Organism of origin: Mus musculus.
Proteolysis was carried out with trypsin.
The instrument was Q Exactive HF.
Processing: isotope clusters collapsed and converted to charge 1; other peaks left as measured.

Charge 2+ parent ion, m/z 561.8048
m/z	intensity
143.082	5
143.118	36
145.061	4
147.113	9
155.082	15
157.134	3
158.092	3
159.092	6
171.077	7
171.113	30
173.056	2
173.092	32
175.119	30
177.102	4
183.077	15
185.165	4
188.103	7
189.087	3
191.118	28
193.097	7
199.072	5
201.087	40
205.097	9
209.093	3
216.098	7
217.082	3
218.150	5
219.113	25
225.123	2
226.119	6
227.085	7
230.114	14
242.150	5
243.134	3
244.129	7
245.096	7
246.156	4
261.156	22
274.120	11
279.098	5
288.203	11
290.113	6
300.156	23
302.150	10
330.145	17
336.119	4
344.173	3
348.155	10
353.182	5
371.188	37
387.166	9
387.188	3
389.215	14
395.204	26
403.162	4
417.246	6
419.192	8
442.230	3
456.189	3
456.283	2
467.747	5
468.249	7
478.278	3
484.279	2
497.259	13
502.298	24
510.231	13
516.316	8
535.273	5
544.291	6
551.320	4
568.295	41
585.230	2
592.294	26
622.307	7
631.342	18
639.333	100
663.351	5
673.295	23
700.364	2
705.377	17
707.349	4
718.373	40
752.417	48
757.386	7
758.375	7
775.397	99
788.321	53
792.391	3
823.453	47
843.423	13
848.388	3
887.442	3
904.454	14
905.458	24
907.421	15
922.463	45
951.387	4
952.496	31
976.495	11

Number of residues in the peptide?
11 residues in total.

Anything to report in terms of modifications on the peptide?
No, there is none to report.

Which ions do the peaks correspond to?
143.118: a2
158.092: y1-NH3
171.113: b2
175.119: y1
246.156: y2
300.156: b3
353.182: b4-H2O
456.283: a5
467.747: y9-H2O(2+)
484.279: b5
497.259: y4
568.295: y5
622.307: y6-NH3
639.333: y6
752.417: y7
823.453: y8
952.496: y9

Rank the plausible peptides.
#1 GLEALAANHAR (firm)

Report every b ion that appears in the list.
b2, b3 and b5.

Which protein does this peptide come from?
Tyrosine--tRNA ligase, mitochondrial (Yars2, Q8BYL4), residues 142 to 152.